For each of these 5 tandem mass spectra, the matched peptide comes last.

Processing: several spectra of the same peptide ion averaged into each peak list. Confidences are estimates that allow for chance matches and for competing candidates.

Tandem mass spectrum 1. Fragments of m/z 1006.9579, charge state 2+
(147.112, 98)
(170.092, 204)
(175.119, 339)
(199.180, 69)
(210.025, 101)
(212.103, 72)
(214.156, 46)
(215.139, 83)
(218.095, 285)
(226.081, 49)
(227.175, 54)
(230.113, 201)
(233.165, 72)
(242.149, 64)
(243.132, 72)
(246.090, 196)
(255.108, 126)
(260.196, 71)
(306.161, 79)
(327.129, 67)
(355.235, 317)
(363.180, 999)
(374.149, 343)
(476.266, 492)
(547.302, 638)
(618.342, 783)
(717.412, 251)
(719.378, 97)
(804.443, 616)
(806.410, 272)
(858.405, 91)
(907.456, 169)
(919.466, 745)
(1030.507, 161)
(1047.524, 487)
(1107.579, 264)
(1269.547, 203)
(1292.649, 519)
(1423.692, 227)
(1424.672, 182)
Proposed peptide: NMQN[Deamidated]TMGQVTTSAEQMLK [high, 99%]
Intensity explained: 27% | From protein: ATP-dependent lipid A-core flippase (msbA, P60752) | Position in protein: 195-212
Fragment ions:
(147.112, 98) = y1
(170.092, 204) = unassigned
(175.119, 339) = unassigned
(199.180, 69) = unassigned
(210.025, 101) = unassigned
(212.103, 72) = unassigned
(214.156, 46) = unassigned
(215.139, 83) = unassigned
(218.095, 285) = a2
(226.081, 49) = unassigned
(227.175, 54) = unassigned
(230.113, 201) = unassigned
(233.165, 72) = unassigned
(242.149, 64) = unassigned
(243.132, 72) = unassigned
(246.090, 196) = b2
(255.108, 126) = unassigned
(260.196, 71) = y2
(306.161, 79) = unassigned
(327.129, 67) = unassigned
(355.235, 317) = unassigned
(363.180, 999) = unassigned
(374.149, 343) = b3
(476.266, 492) = unassigned
(547.302, 638) = unassigned
(618.342, 783) = unassigned
(717.412, 251) = unassigned
(719.378, 97) = y6
(804.443, 616) = unassigned
(806.410, 272) = y7
(858.405, 91) = unassigned
(907.456, 169) = y8
(919.466, 745) = unassigned
(1030.507, 161) = unassigned
(1047.524, 487) = unassigned
(1107.579, 264) = y10
(1269.547, 203) = unassigned
(1292.649, 519) = y12
(1423.692, 227) = y13
(1424.672, 182) = y13 isotope

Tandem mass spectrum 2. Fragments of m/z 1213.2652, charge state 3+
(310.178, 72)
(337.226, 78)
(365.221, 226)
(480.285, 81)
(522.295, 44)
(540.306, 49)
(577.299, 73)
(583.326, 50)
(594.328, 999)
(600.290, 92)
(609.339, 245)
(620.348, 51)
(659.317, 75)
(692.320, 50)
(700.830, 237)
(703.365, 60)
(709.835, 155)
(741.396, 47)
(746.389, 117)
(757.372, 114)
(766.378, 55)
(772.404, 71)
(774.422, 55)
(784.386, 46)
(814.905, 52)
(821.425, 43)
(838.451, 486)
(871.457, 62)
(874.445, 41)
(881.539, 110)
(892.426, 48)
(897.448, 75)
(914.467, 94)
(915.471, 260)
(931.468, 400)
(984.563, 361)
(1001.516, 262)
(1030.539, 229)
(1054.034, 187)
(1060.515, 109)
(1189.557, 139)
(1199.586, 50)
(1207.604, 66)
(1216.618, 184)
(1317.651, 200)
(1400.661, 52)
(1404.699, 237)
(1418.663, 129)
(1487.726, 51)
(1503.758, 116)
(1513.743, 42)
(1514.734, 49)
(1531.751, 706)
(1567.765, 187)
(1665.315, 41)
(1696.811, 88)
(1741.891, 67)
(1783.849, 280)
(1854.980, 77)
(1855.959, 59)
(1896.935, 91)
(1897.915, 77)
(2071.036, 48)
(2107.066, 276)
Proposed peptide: NSPELREAYEQTLPLLSEYSTWVGQHEGLYK [high, 99%]
Intensity explained: 57% | From protein: Oligopeptidase A (prlC, P27298) | Position in protein: 78-108
Fragment ions:
(310.178, 72) = y2
(337.226, 78) = unassigned
(365.221, 226) = unassigned
(480.285, 81) = y4
(522.295, 44) = unassigned
(540.306, 49) = int(PLLSE)
(577.299, 73) = unassigned
(583.326, 50) = unassigned
(594.328, 999) = unassigned
(600.290, 92) = unassigned
(609.339, 245) = unassigned
(620.348, 51) = unassigned
(659.317, 75) = b11^2+
(692.320, 50) = unassigned
(700.830, 237) = b12-18^2+
(703.365, 60) = int(PLLSEY)
(709.835, 155) = b12^2+
(741.396, 47) = unassigned
(746.389, 117) = y6
(757.372, 114) = b13-18^2+
(766.378, 55) = b13^2+
(772.404, 71) = unassigned
(774.422, 55) = unassigned
(784.386, 46) = y13^2+
(814.905, 52) = b14^2+
(821.425, 43) = unassigned
(838.451, 486) = unassigned
(871.457, 62) = b15^2+
(874.445, 41) = y7
(881.539, 110) = unassigned
(892.426, 48) = y15^2+
(897.448, 75) = b8
(914.467, 94) = unassigned
(915.471, 260) = unassigned
(931.468, 400) = y8
(984.563, 361) = unassigned
(1001.516, 262) = unassigned
(1030.539, 229) = y9
(1054.034, 187) = y18^2+
(1060.515, 109) = b9
(1189.557, 139) = b10
(1199.586, 50) = y10-17
(1207.604, 66) = precursor-17^3+
(1216.618, 184) = y10
(1317.651, 200) = unassigned
(1400.661, 52) = b12-18
(1404.699, 237) = y12
(1418.663, 129) = b12
(1487.726, 51) = unassigned
(1503.758, 116) = a13
(1513.743, 42) = b13-18
(1514.734, 49) = b13-17
(1531.751, 706) = b13
(1567.765, 187) = y13
(1665.315, 41) = unassigned
(1696.811, 88) = y14
(1741.891, 67) = b15
(1783.849, 280) = y15
(1854.980, 77) = b16
(1855.959, 59) = b16 isotope
(1896.935, 91) = y16
(1897.915, 77) = y16 isotope
(2071.036, 48) = b18
(2107.066, 276) = y18

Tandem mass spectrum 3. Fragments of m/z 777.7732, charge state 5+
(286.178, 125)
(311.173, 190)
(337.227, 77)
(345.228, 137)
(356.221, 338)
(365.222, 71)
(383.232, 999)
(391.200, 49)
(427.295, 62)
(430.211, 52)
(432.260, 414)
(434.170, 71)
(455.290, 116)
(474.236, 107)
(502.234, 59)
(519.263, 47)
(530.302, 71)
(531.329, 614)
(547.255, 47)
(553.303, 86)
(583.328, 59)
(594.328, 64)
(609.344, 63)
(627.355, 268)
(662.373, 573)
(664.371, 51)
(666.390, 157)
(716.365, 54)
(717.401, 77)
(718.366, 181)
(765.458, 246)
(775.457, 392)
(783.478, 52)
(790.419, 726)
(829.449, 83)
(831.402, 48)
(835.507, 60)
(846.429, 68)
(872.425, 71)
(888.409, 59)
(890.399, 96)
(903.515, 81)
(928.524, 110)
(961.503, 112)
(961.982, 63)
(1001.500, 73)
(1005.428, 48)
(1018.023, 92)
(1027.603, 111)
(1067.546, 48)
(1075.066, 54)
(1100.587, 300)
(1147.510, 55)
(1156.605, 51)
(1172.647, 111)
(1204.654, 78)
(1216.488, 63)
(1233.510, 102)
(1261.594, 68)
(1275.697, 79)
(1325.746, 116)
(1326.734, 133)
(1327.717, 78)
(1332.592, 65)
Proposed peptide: NFGDLDDIDNNVQNYILTMNHYAGPFQLMVSGLR [fairly high, 90%]
Intensity explained: 33%
Fragment ions:
(286.178, 125) = unassigned
(311.173, 190) = unassigned
(337.227, 77) = unassigned
(345.228, 137) = y3
(356.221, 338) = unassigned
(365.222, 71) = unassigned
(383.232, 999) = unassigned
(391.200, 49) = int(NYI)
(427.295, 62) = unassigned
(430.211, 52) = int(GPFQ)
(432.260, 414) = y4
(434.170, 71) = b4
(455.290, 116) = unassigned
(474.236, 107) = unassigned
(502.234, 59) = unassigned
(519.263, 47) = a5
(530.302, 71) = unassigned
(531.329, 614) = y5
(547.255, 47) = b5
(553.303, 86) = unassigned
(583.328, 59) = unassigned
(594.328, 64) = unassigned
(609.344, 63) = unassigned
(627.355, 268) = unassigned
(662.373, 573) = y6
(664.371, 51) = unassigned
(666.390, 157) = unassigned
(716.365, 54) = unassigned
(717.401, 77) = unassigned
(718.366, 181) = unassigned
(765.458, 246) = unassigned
(775.457, 392) = y7
(783.478, 52) = unassigned
(790.419, 726) = unassigned
(829.449, 83) = unassigned
(831.402, 48) = unassigned
(835.507, 60) = unassigned
(846.429, 68) = unassigned
(872.425, 71) = unassigned
(888.409, 59) = unassigned
(890.399, 96) = b8
(903.515, 81) = y8
(928.524, 110) = unassigned
(961.503, 112) = unassigned
(961.982, 63) = unassigned
(1001.500, 73) = unassigned
(1005.428, 48) = b9
(1018.023, 92) = y18^2+
(1027.603, 111) = unassigned
(1067.546, 48) = unassigned
(1075.066, 54) = unassigned
(1100.587, 300) = unassigned
(1147.510, 55) = unassigned
(1156.605, 51) = unassigned
(1172.647, 111) = unassigned
(1204.654, 78) = y11
(1216.488, 63) = b11-17
(1233.510, 102) = b11
(1261.594, 68) = unassigned
(1275.697, 79) = y12
(1325.746, 116) = unassigned
(1326.734, 133) = unassigned
(1327.717, 78) = unassigned
(1332.592, 65) = b12

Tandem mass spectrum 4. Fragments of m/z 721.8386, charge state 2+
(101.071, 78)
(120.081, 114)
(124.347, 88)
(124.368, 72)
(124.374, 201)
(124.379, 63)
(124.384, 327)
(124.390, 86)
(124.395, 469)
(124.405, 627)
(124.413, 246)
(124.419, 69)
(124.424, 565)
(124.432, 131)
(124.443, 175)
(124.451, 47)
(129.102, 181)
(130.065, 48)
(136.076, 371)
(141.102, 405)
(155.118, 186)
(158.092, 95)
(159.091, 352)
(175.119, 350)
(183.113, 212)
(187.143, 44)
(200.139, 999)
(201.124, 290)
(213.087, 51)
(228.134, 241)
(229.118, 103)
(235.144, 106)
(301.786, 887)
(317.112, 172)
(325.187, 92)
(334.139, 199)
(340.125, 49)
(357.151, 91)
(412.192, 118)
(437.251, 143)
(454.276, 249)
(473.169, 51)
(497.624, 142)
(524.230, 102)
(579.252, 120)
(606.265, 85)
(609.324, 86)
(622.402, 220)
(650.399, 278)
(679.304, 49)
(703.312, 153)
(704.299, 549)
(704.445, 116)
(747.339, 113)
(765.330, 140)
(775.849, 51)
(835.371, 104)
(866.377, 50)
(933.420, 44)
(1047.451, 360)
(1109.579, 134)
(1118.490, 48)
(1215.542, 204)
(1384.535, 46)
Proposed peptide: NLPAPDAGTHWTY [fairly high, 90%]
Intensity explained: 24% | From protein: Nickel/cobalt homeostasis protein RcnB (rcnB, P64534) | Position in protein: 73-85
Fragment ions:
(101.071, 78) = unassigned
(120.081, 114) = unassigned
(124.347, 88) = unassigned
(124.368, 72) = unassigned
(124.374, 201) = unassigned
(124.379, 63) = unassigned
(124.384, 327) = unassigned
(124.390, 86) = unassigned
(124.395, 469) = unassigned
(124.405, 627) = unassigned
(124.413, 246) = unassigned
(124.419, 69) = unassigned
(124.424, 565) = unassigned
(124.432, 131) = unassigned
(124.443, 175) = unassigned
(124.451, 47) = unassigned
(129.102, 181) = unassigned
(130.065, 48) = unassigned
(136.076, 371) = Imm-Y
(141.102, 405) = unassigned
(155.118, 186) = unassigned
(158.092, 95) = unassigned
(159.091, 352) = Imm-W
(175.119, 350) = unassigned
(183.113, 212) = unassigned
(187.143, 44) = unassigned
(200.139, 999) = a2
(201.124, 290) = unassigned
(213.087, 51) = unassigned
(228.134, 241) = b2
(229.118, 103) = unassigned
(235.144, 106) = unassigned
(301.786, 887) = unassigned
(317.112, 172) = unassigned
(325.187, 92) = b3
(334.139, 199) = unassigned
(340.125, 49) = unassigned
(357.151, 91) = unassigned
(412.192, 118) = unassigned
(437.251, 143) = unassigned
(454.276, 249) = unassigned
(473.169, 51) = unassigned
(497.624, 142) = unassigned
(524.230, 102) = y9^2+
(579.252, 120) = int(PDAGTH)
(606.265, 85) = y4
(609.324, 86) = unassigned
(622.402, 220) = unassigned
(650.399, 278) = unassigned
(679.304, 49) = unassigned
(703.312, 153) = unassigned
(704.299, 549) = unassigned
(704.445, 116) = unassigned
(747.339, 113) = unassigned
(765.330, 140) = unassigned
(775.849, 51) = unassigned
(835.371, 104) = y7
(866.377, 50) = unassigned
(933.420, 44) = unassigned
(1047.451, 360) = y9
(1109.579, 134) = unassigned
(1118.490, 48) = y10
(1215.542, 204) = y11
(1384.535, 46) = unassigned

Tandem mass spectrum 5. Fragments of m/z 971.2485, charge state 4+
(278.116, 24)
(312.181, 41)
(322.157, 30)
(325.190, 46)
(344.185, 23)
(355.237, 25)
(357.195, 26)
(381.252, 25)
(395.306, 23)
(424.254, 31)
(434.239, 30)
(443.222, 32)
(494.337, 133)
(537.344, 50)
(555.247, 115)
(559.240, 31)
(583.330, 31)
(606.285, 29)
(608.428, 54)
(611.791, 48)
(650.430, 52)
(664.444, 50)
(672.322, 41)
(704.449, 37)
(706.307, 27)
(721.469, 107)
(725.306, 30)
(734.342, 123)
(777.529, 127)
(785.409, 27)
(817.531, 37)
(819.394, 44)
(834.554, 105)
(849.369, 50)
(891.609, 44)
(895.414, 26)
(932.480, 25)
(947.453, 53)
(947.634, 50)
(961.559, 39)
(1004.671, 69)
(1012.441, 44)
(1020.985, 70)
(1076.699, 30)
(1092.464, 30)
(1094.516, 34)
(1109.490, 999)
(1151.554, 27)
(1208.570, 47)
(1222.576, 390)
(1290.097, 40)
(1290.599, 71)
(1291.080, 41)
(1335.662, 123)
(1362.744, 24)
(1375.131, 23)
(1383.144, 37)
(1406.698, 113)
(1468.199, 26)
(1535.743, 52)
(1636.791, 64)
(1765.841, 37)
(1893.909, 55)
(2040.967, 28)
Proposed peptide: NLPVLLALIGIWYNNFFGAETEAILPYDQYMHR [high, 99%]
Intensity explained: 82% | From protein: Glucose-6-phosphate isomerase (pgi, P0A6T1) | Position in protein: 312-344
Fragment ions:
(278.116, 24) = int(YN)
(312.181, 41) = y2
(322.157, 30) = unassigned
(325.190, 46) = b3
(344.185, 23) = unassigned
(355.237, 25) = int(ALIG)
(357.195, 26) = int(GIW)
(381.252, 25) = unassigned
(395.306, 23) = unassigned
(424.254, 31) = b4
(434.239, 30) = unassigned
(443.222, 32) = y3
(494.337, 133) = int(PVLLA)
(537.344, 50) = b5
(555.247, 115) = y8^2+
(559.240, 31) = unassigned
(583.330, 31) = unassigned
(606.285, 29) = y4
(608.428, 54) = unassigned
(611.791, 48) = y9^2+
(650.430, 52) = b6
(664.444, 50) = unassigned
(672.322, 41) = unassigned
(704.449, 37) = b7-17
(706.307, 27) = unassigned
(721.469, 107) = b7
(725.306, 30) = unassigned
(734.342, 123) = y5
(777.529, 127) = unassigned
(785.409, 27) = unassigned
(817.531, 37) = b8-17
(819.394, 44) = unassigned
(834.554, 105) = b8
(849.369, 50) = y6
(891.609, 44) = unassigned
(895.414, 26) = unassigned
(932.480, 25) = unassigned
(947.453, 53) = y16^2+
(947.634, 50) = b9
(961.559, 39) = unassigned
(1004.671, 69) = b10
(1012.441, 44) = y7
(1020.985, 70) = y17^2+
(1076.699, 30) = unassigned
(1092.464, 30) = y8-17
(1094.516, 34) = y18^2+
(1109.490, 999) = y8
(1151.554, 27) = y19^2+
(1208.570, 47) = y20^2+
(1222.576, 390) = y9
(1290.097, 40) = y21^2+
(1290.599, 71) = y21^2+ isotope
(1291.080, 41) = y21^2+ 2nd isotope
(1335.662, 123) = y10
(1362.744, 24) = unassigned
(1375.131, 23) = unassigned
(1383.144, 37) = y22^2+
(1406.698, 113) = y11
(1468.199, 26) = y24^2+
(1535.743, 52) = y12
(1636.791, 64) = y13
(1765.841, 37) = y14
(1893.909, 55) = y16
(2040.967, 28) = y17

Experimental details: Source species: Escherichia coli. MS/MS fragmentation: HCD.